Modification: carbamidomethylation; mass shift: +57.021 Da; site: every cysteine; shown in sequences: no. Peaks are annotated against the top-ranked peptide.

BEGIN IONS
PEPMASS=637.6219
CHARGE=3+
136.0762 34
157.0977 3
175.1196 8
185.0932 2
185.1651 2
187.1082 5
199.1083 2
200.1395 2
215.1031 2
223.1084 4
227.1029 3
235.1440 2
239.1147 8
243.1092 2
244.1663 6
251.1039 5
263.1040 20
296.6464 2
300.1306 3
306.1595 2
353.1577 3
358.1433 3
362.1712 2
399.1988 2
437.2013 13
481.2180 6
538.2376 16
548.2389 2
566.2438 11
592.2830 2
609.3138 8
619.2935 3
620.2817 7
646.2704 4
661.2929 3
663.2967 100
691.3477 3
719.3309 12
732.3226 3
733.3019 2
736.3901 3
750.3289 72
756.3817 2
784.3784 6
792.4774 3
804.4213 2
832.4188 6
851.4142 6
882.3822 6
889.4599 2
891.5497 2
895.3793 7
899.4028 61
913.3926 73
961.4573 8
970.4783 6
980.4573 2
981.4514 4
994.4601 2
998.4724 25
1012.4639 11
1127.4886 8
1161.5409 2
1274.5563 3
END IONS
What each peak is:
y1: 175.1196
y2: 306.1595
y3: 437.2013
y4: 566.2438
y5: 663.2967
y6: 750.3289
y7: 913.3926
y8: 1012.4639
y9: 1127.4886
y10: 1274.5563
b2: 239.1147
b3: 353.1577
b4: 481.2180
b5: 538.2376
b7: 784.3784
b8: 899.4028
b9: 998.4724
b10: 1161.5409
y4-H2O: 548.2389
y5-NH3: 646.2704
y6-H2O: 732.3226
y6-NH3: 733.3019
y7-H2O: 895.3793
y8-H2O: 994.4601
b6-H2O: 619.2935
b6-NH3: 620.2817
b8-NH3: 882.3822
b9-H2O: 980.4573
b9-NH3: 981.4514
a7: 756.3817
a9: 970.4783
internal GV: 157.0977
internal SP: 185.0932
internal DV-CO: 187.1082
internal PE-CO: 199.1083
internal DV: 215.1031
internal YS-CO: 223.1084
internal PE: 227.1029
internal NQ: 243.1092
internal YS: 251.1039
internal FD: 263.1040
internal NQG: 300.1306
internal PEM: 358.1433
internal VFD: 362.1712
internal NQGV: 399.1988
Y immonium: 136.0762
Sequences that fit:
#1 THNQGVFDVYSPEMMR: firm
Mods: none
Matched intensity: 88%
Neutral mass: 1909.844 Da
Order taken from the database: T1-H2

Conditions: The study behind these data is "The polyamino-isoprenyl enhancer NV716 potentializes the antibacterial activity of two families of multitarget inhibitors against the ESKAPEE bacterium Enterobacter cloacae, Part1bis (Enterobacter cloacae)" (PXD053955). Sample: Enterobacter cloacae. Sample details: strain: ATCC 23355; material: cell lysate; extract: streptavidin enrichment of click-labelled proteins. Cleaved with trypsin. Analysis was carried out on Q Exactive Plus. Fragment m/z values are singly charged equivalents where a charge could be assigned, and as recorded otherwise.